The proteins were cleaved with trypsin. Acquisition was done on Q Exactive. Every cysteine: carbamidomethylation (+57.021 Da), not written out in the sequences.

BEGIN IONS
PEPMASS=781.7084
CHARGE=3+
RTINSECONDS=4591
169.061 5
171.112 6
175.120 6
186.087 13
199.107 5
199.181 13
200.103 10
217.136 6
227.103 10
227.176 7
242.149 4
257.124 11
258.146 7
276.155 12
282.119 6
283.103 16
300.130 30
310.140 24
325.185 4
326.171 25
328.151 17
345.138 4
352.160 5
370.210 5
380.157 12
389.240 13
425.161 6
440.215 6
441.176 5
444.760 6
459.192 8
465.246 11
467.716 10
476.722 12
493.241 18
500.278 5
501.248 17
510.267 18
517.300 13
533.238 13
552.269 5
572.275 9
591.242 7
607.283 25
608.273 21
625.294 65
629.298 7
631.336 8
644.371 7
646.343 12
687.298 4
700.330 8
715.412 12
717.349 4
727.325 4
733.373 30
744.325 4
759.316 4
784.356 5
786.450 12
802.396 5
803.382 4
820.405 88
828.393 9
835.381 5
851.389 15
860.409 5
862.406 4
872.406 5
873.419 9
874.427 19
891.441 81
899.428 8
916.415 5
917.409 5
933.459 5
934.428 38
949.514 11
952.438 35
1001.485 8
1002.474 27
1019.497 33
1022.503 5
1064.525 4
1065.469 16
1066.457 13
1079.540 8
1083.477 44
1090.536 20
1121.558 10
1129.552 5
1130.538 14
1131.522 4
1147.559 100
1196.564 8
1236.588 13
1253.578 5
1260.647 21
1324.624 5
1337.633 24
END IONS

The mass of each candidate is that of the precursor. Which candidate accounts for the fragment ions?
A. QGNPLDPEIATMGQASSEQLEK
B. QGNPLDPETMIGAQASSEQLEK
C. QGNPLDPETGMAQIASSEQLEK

QGNPLDPETMIGAQASSEQLEK, listed as B. Matching the b and y ions to the spectrum gives 16 for A, 22 for B and 15 for C.

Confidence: 0.99
Assignments: 1147.56 y11 | 820.41 y7 | 891.44 y8 | 625.29 b6 | 1083.48 b10 | 934.43 b9-H2O | 952.44 b9 | 1019.50 y9 | 733.37 y6 | 300.13 b3 | 1002.47 y9-NH3 | 607.28 b6-H2O | 326.17 PLD internal | 310.14 PET-H2O internal | 608.27 b6-NH3 | 1260.65 y12 | 1090.54 y10 | 493.24 b5-NH3 | 510.27 b5 | 328.15 PET internal | 501.25 y9-H2O²⁺ | 1065.47 b10-H2O | 283.10 b3-NH3 | 851.39 b8 | 1130.54 y11-NH3 | 389.24 y3 | 186.09 b2 | 517.30 y4 | 1066.46 b10-NH3 | 276.16 y2 | 380.16 b4-NH3 | 646.34 y5 | 257.12 GAQ internal | 227.10 PE internal | 200.10 AQ internal | 572.28 PETMI internal | 1001.49 y9-H2O | 459.19 PETM internal | 1196.56 b11 | 258.15 y2-H2O | 629.30 PETMIG internal | 440.22 NPLD internal | 171.11 IG internal | 282.12 b3-H2O | 802.40 y7-H2O | 370.21 IGAQ internal | 1129.55 y11-H2O | 199.11 PE-CO internal | 552.27 PLDPE internal | 1324.62 b13 | 169.06 b2-NH3 | 1253.58 b12 | 1022.50 y19²⁺ | 345.14 SEQ internal | 242.15 QL internal | 803.38 y7-NH3 | 325.19 NPL internal